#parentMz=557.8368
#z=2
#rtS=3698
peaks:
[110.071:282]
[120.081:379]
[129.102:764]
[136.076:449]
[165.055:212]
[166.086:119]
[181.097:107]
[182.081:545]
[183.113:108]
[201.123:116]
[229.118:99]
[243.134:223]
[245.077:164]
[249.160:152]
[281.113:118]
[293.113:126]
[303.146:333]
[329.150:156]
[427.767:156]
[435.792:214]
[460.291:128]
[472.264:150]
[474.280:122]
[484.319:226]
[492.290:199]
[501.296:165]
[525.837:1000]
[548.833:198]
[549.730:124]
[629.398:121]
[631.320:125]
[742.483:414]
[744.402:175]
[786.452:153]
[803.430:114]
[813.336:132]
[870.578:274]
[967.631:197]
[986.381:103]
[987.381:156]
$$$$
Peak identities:
- 629.398: y5
- 742.483: y6
- 870.578: y7
- 435.792: y7^2
- 967.631: y8
- 484.319: y8^2
- 427.767: b7^2
- 492.290: b8^2
- 243.134: y2-H2O
- 181.097: b2-CH4SO
- 525.837: prec-CH4SO^2
- 548.833: prec-H2O^2
Call: M(+15.99)PKLRVLEL
ID confidence: 99%
Chemical formula: C50H91N13O13S
Calculated mass: 1113.6580 Da
Error: +0.9 ppm
Bonds covered: 6 of 8
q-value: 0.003
Protein match: F-box/LRR-repeat protein 12 (FBXL12, Q9NXK8)
Protein's organism: Homo sapiens

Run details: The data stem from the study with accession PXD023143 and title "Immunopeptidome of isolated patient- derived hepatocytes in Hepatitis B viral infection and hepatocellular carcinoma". Species of origin: Homo sapiens. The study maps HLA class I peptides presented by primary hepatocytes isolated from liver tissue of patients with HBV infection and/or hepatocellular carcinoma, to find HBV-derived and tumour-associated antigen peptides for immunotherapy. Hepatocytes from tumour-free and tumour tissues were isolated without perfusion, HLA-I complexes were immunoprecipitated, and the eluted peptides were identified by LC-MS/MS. Sample details: extract: HLA-I bound peptides (immunoprecipitation). The peptides went into the measurement without being digested by a protease. MS instrument: Orbitrap Fusion Lumos | fragmentation: HCD.